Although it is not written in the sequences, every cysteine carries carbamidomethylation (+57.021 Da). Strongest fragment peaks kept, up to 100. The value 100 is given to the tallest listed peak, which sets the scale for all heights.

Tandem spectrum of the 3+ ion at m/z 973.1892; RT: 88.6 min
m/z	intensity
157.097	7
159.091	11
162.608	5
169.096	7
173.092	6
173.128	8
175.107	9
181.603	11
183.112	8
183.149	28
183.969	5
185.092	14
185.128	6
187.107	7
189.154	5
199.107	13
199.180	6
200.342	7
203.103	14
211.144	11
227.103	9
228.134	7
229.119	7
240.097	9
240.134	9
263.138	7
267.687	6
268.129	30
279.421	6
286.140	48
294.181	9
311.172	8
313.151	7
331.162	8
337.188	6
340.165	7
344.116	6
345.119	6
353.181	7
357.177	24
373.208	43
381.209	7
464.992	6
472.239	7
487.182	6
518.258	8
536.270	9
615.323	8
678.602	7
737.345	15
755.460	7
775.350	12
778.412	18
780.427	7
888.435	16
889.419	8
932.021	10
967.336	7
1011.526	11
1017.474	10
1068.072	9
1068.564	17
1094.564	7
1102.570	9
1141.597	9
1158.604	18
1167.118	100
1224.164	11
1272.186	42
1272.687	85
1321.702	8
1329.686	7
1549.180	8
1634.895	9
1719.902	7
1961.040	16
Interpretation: TTTAPIPTLCNISLMARILINSYPEK
Probability correct: 0.90
Modified residues: only the fixed ones
Elemental formula: C129H217N33O39S2
Theoretical neutral mass: 2916.5453 Da
Precursor mass error: +0.2 ppm
Explained intensity: 48%
Bonds covered: 11 of 25
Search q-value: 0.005
Stretches of unproven order: T3-A4, P7-T8, C10-I12, S13-I20, N21-S22, E25-K26
Peak assignments: 1167.118 is y20(2+), 1272.687 is y22(2+) 13C, 286.140 is b3-H2O, 373.208 is y3, 1272.186 is y22(2+), 357.177 is b4-H2O, 1158.604 is y20-NH3(2+), 737.345 is y6, 203.103 is b2, 185.092 is b2-H2O, 1011.526 is y17(2+), 1068.072 is y18(2+), 175.107 is a2, 536.270 is y4, 1634.895 is y14, 518.258 is y4-H2O, 1321.702 is b24(2+), 187.107 is y3(2+), 472.239 is b5

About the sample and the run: Sample source (organism): Drosophila melanogaster. Experimental condition: material: ovary; genotype: transgenic Zucchini-TurboID; treatment: bait: Zucchini-TurboID; extract: streptavidin-enriched biotinylated peptides. The enzyme used for digestion was trypsin. Instrument: Orbitrap Eclipse, HCD.